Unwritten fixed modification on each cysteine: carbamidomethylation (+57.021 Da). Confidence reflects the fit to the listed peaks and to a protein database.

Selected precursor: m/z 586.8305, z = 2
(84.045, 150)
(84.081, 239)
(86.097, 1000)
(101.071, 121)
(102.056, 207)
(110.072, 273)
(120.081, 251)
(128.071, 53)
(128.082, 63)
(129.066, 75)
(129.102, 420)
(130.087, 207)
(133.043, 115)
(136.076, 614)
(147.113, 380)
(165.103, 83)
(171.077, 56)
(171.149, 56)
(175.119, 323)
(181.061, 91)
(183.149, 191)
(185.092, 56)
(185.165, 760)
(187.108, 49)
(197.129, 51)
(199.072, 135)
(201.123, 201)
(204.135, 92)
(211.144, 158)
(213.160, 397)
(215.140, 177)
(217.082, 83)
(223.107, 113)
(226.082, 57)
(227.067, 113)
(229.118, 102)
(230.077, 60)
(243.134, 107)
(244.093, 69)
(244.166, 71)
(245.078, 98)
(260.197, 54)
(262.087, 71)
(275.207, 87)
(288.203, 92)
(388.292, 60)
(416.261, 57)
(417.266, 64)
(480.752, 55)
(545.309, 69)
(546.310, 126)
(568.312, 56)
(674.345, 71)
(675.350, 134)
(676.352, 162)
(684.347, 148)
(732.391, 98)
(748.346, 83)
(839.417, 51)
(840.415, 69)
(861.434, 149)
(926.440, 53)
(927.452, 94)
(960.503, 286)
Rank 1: LVVENDDLKK (prob. 0.99)
Modifications: none | Formula: C51H89N13O18 | Calculated mass: 1171.6449 Da | Bonds covered: 6 of 9 | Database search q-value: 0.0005 | From protein: Lamin-1 (lmn-1, Q21443) | Protein positions: 172-181 | Organism: Caenorhabditis elegans | Neutral mass: 1171.646 Da | Residues the ladder does not order: L1-V2, N5-D7
What each peak is:
immonium E-H2O	84.045
immonium K-NH3	84.081
immonium L/I	86.097
immonium E	102.056
y1-H2O	129.102
y1-NH3	130.087
y1	147.113
a2	185.165
b2	213.160
y2	275.207
y3	388.292
y8^2+	480.752
y6	732.391
y7	861.434
y8	960.503

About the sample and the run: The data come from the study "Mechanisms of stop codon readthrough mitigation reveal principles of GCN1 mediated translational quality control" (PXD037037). Species in the dataset: Caenorhabditis elegans and Homo sapiens. Digested with trypsin. Setup: Q Exactive HF, HCD.